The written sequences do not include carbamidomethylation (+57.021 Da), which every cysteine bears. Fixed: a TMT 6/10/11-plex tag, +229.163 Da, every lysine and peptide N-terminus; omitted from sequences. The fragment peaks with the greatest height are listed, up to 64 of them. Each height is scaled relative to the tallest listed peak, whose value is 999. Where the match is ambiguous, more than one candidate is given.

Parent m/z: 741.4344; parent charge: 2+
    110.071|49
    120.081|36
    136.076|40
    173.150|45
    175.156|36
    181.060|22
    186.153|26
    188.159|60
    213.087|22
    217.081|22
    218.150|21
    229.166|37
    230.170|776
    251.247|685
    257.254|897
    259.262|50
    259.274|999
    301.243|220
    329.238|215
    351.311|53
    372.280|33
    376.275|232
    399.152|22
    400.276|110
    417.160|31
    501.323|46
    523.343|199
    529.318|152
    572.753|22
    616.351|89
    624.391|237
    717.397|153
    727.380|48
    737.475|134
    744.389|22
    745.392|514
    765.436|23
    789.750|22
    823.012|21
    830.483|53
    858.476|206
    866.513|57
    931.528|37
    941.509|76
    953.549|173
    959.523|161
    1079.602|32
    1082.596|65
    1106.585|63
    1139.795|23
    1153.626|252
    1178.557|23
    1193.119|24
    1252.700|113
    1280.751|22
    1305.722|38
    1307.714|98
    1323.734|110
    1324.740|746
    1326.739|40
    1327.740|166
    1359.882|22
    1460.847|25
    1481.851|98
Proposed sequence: VAESEITFK [99%]
Calculated mass: 1480.8543 Da | Cleavages seen: 8 of 8 | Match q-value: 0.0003 | Observed mass: 1480.854 Da
Assignments: Imm-F = 120.081, whole tag = 230.170, a1 = 301.243, b1 = 329.238, a2 = 372.280, y1 = 376.275, b2 = 400.276, internal-AESE = 417.160, a3 = 501.323, y2 = 523.343, b3 = 529.318, b4 = 616.351, y3 = 624.391, a5 = 717.397, b5-H2O = 727.380, y4 = 737.475, b5 = 745.392, a6 = 830.483, b6 = 858.476, y5 = 866.513, a7 = 931.528, b7-H2O = 941.509, y6 = 953.549, b7 = 959.523, y7 = 1082.596, b8 = 1106.585, y8 = 1153.626, precursor = 1481.851

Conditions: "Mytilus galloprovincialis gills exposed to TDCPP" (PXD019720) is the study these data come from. Source species: Mytilus galloprovincialis. Gill proteins extracted in urea/thiourea/CHAPS, pooled (4 gills), acetone-precipitated, reduced, alkylated, trypsin-digested, TMT6plex-labelled, high-pH reversed-phase fractionated (8 fractions); nanoLC-MS/MS on an LTQ Orbitrap Elite. The sample was digested using trypsin. These spectra were measured on LTQ Orbitrap Elite.